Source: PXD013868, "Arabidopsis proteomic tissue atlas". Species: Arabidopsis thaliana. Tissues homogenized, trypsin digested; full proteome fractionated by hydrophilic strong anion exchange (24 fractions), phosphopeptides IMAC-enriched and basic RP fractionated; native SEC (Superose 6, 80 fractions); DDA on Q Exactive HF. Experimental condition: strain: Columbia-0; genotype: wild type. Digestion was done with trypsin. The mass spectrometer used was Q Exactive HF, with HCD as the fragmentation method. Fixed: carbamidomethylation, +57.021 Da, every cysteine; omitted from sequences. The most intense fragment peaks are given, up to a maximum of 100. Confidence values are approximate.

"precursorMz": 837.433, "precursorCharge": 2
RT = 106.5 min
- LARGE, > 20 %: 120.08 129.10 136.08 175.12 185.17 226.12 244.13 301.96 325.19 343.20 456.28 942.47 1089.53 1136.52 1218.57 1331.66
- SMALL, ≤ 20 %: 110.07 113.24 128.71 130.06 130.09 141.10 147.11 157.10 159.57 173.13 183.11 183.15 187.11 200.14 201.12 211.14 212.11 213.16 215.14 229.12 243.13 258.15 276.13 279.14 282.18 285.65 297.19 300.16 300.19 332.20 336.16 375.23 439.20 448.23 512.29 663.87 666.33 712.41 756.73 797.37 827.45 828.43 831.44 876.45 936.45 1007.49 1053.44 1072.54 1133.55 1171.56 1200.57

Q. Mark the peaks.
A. 110.07 is imm. H, 120.08 is imm. F, 129.10 is a1, 157.10 is b1, 173.13 is int(SI-CO), 175.12 is y1, 183.11 is int(SI-H2O), 185.17 is int(VL-CO), 187.11 is int(SV), 201.12 is int(SI), 213.16 is int(VL), 215.14 is int(LE-CO), 226.12 is b2-H2O, 243.13 is int(LE), 244.13 is b2, 282.18 is int(SVL-H2O), 300.19 is int(SVL), 325.19 is b3-H2O, 343.20 is b3, 375.23 is y3, 456.28 is b4, 512.29 is y4, 666.33 is y11++, 712.41 is y6, 828.43 is parent-H2O++, 942.47 is y8, 1089.53 is y9, 1200.57 is y10-H2O, 1218.57 is y10, 1331.66 is y11

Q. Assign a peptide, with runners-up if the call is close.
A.
#1 (carb)-ISVLEFDDSIHSLR [fairly high]

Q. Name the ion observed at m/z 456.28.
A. The annotation at m/z 456.28 is b4, which stands for the first 4 residues (ISVL), charge 1+.